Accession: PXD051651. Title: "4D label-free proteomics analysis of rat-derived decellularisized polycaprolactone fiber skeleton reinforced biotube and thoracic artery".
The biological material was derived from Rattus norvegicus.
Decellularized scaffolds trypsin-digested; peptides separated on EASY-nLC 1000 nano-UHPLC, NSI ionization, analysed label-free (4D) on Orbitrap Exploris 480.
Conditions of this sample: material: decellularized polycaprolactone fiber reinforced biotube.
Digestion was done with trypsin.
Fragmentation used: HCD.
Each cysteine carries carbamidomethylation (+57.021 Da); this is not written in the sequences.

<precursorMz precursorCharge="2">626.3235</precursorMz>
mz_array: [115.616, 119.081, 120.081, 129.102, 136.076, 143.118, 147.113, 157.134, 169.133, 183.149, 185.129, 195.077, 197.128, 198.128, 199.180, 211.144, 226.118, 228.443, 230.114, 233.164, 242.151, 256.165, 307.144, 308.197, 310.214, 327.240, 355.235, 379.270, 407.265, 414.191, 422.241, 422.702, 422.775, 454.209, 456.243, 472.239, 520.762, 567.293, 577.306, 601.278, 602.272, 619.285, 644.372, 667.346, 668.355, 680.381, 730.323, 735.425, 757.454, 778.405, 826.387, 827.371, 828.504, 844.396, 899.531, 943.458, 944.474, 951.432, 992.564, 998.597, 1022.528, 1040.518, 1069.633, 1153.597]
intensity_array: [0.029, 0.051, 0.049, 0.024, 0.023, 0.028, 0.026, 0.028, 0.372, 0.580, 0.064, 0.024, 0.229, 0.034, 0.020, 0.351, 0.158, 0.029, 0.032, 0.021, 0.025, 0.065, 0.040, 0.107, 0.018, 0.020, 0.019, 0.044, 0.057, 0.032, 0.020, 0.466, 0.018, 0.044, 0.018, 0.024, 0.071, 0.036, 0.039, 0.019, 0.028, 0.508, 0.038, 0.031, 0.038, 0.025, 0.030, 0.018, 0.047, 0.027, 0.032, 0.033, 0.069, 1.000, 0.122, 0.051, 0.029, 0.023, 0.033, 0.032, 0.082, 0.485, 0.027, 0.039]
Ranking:
1. TQGGDILLFCK: highly likely, 90%
Calculated mass: 1250.6329 Da
Precursor error: -0.4 ppm
Backbone bonds with an ion: 6 of 10
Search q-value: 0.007
Protein match: Phospholipid-transporting ATPase (Atp11c, D3ZFC5)
Species: Rattus norvegicus
Observed mass: 1250.632 Da
Order taken from the database: T1-Q2, G3-I6
Assignments: F immonium at 120.08; y1-H2O at 129.10; y1 at 147.11; b2 at 230.11; y2 at 307.14; y3 at 454.21; y4 at 567.29; b7-H2O at 667.35; y5 at 680.38; y9 at 1022.53